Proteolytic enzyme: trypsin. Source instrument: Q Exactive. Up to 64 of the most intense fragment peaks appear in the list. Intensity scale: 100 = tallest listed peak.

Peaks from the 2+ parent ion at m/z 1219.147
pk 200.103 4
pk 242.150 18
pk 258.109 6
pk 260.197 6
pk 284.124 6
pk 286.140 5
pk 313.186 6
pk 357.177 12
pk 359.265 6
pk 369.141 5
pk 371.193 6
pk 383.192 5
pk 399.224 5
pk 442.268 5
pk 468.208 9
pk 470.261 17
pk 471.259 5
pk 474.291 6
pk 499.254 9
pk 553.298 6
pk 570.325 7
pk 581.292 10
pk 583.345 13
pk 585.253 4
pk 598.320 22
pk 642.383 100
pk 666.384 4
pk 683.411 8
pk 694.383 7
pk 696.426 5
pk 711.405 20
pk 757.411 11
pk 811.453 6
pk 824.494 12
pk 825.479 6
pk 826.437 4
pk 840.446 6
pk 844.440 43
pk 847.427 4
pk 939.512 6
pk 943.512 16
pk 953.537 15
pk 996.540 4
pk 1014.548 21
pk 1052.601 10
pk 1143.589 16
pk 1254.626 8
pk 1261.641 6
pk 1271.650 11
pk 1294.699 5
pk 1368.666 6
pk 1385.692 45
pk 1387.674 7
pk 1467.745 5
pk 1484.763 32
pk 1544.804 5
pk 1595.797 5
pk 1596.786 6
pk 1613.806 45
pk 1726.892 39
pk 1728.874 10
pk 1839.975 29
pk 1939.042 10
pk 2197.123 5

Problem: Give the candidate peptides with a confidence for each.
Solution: LQAGEVLLEVNQEAVSDPADVLK
Certainty: 99%
Could also be: none close

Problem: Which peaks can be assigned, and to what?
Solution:
200.10	int. QA
242.15	b(2)
258.11	int. QE
260.20	y(2)
284.12	int. DPA
286.14	int. GEV
313.19	b(3)
357.18	int. AGEV
359.27	y(3)
383.19	int. PADV
399.22	int. GEVL
471.26	a(5)
474.29	y(4)
499.25	b(5)
570.33	a(6)
581.29	b(6)-NH3
598.32	b(6)
642.38	y(6)
683.41	a(7)
694.38	b(7)-NH3
711.41	b(7)
757.41	y(7)
824.49	b(8)
826.44	y(8)-H2O
844.44	y(8)
943.51	y(9)
953.54	b(9)
996.54	y(10)-H2O
1014.55	y(10)
1052.60	b(10)
1143.59	y(11)
1254.63	y(12)-NH3
1271.65	y(12)
1294.70	b(12)
1368.67	y(13)-NH3
1385.69	y(13)
1467.75	y(14)-NH3
1484.76	y(14)
1595.80	y(15)-H2O
1596.79	y(15)-NH3
1613.81	y(15)
1726.89	y(16)
1839.98	y(17)
1939.04	y(18)

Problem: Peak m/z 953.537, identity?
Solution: You are looking at b(9) at m/z 953.537, which corresponds to the first 9 residues (LQAGEVLLE), charge 1+.

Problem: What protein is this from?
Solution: Probable periplasmic serine endoprotease DegP-like (F7D13_16160, A0ABX6EM27, Methylocystis rosea), residues 442 to 464; number of other genes with the same peptide: 1.